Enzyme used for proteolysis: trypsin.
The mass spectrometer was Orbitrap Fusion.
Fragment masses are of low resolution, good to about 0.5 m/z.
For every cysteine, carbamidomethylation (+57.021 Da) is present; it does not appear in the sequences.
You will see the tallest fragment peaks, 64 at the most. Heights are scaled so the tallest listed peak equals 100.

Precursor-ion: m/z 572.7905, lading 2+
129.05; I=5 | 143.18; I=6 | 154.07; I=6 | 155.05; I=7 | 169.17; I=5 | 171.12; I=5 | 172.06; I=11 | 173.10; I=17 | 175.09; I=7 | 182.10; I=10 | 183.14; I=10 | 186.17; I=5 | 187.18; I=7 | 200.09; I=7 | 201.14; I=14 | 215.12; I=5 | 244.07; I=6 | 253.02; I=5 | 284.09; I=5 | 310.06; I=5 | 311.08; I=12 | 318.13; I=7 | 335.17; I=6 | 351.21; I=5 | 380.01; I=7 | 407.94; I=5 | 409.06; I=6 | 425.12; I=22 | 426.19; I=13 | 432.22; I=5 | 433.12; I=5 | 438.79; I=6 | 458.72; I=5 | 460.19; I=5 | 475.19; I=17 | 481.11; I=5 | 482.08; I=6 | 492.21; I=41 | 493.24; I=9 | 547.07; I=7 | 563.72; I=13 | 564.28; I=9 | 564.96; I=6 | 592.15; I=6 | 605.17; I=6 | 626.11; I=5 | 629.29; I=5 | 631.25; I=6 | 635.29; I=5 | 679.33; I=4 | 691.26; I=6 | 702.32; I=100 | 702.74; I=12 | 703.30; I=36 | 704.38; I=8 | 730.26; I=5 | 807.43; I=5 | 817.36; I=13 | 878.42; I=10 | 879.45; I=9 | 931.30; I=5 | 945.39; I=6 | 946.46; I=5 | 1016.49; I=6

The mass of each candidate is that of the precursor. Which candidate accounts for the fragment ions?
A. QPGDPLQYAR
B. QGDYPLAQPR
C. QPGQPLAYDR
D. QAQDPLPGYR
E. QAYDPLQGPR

Choose D, QAQDPLPGYR. How many b and y ions match? 5 for A, 3 for B, 4 for C, 11 for D and 4 for E.

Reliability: 99%
Peak annotations: [(172.06, "a_2"), (175.09, "y_1"), (182.10, "b_2-H2O"), (183.14, "b_2-NH3"), (200.09, "b_2"), (310.06, "b_3-H2O"), (311.08, "b_3-NH3"), (425.12, "b_4-H2O"), (475.19, "y_4-NH3"), (492.21, "y_4"), (493.24, "y_4 M+1"), (563.72, "precursor-H2O 2+"), (635.29, "b_6-H2O"), (702.32, "y_6"), (807.43, "b_8"), (817.36, "y_7"), (945.39, "y_8"), (1016.49, "y_9")]